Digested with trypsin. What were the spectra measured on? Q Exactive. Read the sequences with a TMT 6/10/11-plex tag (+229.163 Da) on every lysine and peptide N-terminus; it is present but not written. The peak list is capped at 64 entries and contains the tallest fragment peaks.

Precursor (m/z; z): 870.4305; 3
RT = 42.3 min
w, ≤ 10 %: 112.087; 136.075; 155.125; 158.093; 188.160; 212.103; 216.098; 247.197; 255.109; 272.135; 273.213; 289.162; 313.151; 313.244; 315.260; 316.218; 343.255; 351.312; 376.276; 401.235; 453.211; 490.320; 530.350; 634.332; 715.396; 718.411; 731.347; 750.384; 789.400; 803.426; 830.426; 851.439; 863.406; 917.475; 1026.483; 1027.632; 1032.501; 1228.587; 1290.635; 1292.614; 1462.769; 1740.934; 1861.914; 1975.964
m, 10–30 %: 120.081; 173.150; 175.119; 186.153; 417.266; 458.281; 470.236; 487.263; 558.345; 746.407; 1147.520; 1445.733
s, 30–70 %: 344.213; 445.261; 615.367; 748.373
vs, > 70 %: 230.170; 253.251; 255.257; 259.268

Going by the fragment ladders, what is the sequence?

The precursor at m/z 870.4305 with charge 3+ has a neutral mass of 2608.270 Da.

Series: y; read from: C-terminus; start: water plus a proton (19.018):
y1 175.119: +156.101 = R
y2 289.162: +114.043 = N
y4 487.263: +198.101 = possibly P + T
y5 634.332: +147.069 = F
y6 748.373: +114.041 = N
y7 863.406: +115.033 = D
y 1462.769: +599.363 = a stretch of undetermined residues
MH+ exceeds the last y ion by 1146.51, corresponding to a stretch of undetermined residues

For the b series, read from the N-terminus and start from a proton (1.007):
b1 344.213: +343.206 = N with the terminal +229.16
b2 445.261: +101.048 = T
b3 558.345: +113.084 = L/I
b4 615.367: +57.022 = G
b5 746.407: +131.040 = M
b6 803.426: +57.019 = G
b7 917.475: +114.049 = N
b8 1032.501: +115.026 = D
b9 1147.520: +115.019 = D
b 1861.914: +714.394 = a stretch of undetermined residues
b 1975.964: +114.050 = N

The steps fix NTLGMGNDD{599.363}DNF{198.101}NR, where a mass stands for residues that they leave open. Each L may be isoleucine.

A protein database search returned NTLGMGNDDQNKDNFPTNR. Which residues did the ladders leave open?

The gap of 599.363 is QNK(+229.16), calculated 599.359.
The gap of 198.101 is PT, calculated 198.100.
Calculated mass 2608.271 Da; observed 2608.270 Da.

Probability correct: 99%
Peaks accounted for:
* 175.119 = y1
* 289.162 = y2
* 487.263 = y4
* 634.332 = y5
* 748.373 = y6
* 863.406 = y7
* 1462.769 = y10
* 789.400 = y11²⁺
* 1026.483 = y16²⁺
* 344.213 = b1
* 445.261 = b2
* 558.345 = b3
* 615.367 = b4
* 746.407 = b5
* 803.426 = b6
* 917.475 = b7
* 1032.501 = b8
* 1147.520 = b9
* 1861.914 = b13
* 1975.964 = b14
* 158.093 = y1-NH3
* 272.135 = y2-NH3
* 470.236 = y4-NH3
* 731.347 = y6-NH3
* 1445.733 = y10-NH3
* 316.218 = a1
* 417.266 = a2
* 530.350 = a3
* 718.411 = a5
* 216.098 = internal-TN
* 313.151 = internal-PTN
* 715.396 = internal-DQNK
* 112.087 = imm. R-NH3
* 120.081 = imm. F
* 230.170 = whole tag